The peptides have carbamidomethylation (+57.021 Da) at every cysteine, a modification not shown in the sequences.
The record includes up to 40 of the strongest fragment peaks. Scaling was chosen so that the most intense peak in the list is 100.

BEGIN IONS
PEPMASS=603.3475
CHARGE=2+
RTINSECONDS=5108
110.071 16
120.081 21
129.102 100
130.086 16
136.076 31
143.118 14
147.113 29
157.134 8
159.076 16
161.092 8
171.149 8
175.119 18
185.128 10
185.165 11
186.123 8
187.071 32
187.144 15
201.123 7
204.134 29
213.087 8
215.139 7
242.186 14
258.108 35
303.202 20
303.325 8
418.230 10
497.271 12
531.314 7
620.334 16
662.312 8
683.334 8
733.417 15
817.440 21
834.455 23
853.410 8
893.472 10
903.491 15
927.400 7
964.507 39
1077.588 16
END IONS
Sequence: KLFGTQIDVGK
Match probability: 99%
Chemical formula: C55H92N14O16; Theoretical neutral mass: 1204.6816 Da; Precursor error: -0.9 ppm; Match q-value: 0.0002; Precursor neutral mass: 1204.680 Da
Labelled peaks:
120.08: imm. F
129.10: y1-H2O
130.09: y1-NH3
147.11: y1
186.12: y2-H2O
204.13: y2
242.19: b2
303.20: y3
418.23: y4
531.31: y5
817.44: y8
903.49: b8
964.51: y9
1077.59: y10

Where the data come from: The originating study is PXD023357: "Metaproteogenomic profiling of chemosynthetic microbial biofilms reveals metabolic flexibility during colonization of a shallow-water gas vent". Conditions of this sample: organism: microbial mat metagenome (Epsilon- and Gammaproteobacteria); material: filamentous microbial biofilm; setting: shallow-water marine gas vent, about 3 m depth; extract: total protein, Laemmli buffer and urea, in-gel trypsin digest; method: label-free nanoLC-MS/MS, C18, Q Exactive HF, data-dependent acquisition. Proteins were digested with trypsin.